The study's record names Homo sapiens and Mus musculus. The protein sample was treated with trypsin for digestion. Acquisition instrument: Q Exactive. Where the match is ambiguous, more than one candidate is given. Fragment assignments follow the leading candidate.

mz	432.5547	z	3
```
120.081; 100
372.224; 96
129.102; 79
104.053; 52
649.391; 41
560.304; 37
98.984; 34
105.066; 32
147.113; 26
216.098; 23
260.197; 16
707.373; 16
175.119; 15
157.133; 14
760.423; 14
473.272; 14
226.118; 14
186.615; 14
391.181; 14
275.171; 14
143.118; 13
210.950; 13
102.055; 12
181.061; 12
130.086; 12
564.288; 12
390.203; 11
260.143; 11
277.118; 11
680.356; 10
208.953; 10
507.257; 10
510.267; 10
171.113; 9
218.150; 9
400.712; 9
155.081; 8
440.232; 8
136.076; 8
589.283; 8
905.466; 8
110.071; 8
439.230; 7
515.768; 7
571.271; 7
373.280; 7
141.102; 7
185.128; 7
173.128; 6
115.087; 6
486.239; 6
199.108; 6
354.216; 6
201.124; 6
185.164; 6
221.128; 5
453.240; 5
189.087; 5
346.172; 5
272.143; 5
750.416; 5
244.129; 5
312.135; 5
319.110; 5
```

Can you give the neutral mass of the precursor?
1294.642 Da, i.e. (m/z − 1.00728) × 3.

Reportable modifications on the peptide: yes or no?
Negative.

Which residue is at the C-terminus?
The residue is lysine (K).

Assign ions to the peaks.
M immonium 104.053 | F immonium 120.081 | y1-H2O 129.102 | y1-NH3 130.086 | y1 147.113 | internal PG 155.081 | internal PT-CO 171.113 | y4(2+) 186.615 | internal ST 189.087 | internal PT 199.108 | y2-NH3 201.124 | y2 218.150 | internal PGA 226.118 | b2 260.143 | y6-NH3(2+) 272.143 | y3 275.171 | y4-H2O 354.216 | y4 372.224 | b3 391.181 | y9(2+) 453.240 | y5 473.272 | y6 560.304 | b5-H2O 571.271 | b5 589.283 | y7 707.373 | y9 905.466

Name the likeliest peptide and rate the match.
MKMPTFSTPGAK
How sure: 0.99